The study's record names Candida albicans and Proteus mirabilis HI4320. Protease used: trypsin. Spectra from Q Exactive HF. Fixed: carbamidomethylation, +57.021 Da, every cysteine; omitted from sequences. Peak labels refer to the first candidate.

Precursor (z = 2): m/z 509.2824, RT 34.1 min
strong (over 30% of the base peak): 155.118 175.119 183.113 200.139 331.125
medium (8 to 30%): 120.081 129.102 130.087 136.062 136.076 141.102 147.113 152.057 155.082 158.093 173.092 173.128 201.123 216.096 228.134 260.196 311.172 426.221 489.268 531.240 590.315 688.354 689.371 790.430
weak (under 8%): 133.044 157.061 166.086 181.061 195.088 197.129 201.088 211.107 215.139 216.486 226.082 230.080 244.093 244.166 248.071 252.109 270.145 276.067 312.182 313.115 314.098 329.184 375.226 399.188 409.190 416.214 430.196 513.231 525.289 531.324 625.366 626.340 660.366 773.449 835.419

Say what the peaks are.
147.113,y1+ +K
260.196,y2+ +I
375.226,y3+ +D
489.268,y4+ +N
590.315,y5+ +T
689.371,y6+ +V
790.430,y7+ +T
228.134,b2+ +NI
329.184,b3+ +T
129.102,y1-H2O+
130.087,y1-NH3+
211.107,b2-NH3+
311.172,b3-H2O+
200.139,a2+
313.115,int(TND-H2O)
331.125,int(TND)
416.214,int(TVTN)
430.196,int(VTND)

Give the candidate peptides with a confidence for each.
NITVTNDIK (secure, 99%)

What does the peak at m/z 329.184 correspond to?
Ion: b3+. m/z: 329.184. Corresponds to the first 3 residues (NIT), charge 1+.

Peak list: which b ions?
b2 and b3.

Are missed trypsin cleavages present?
There are none.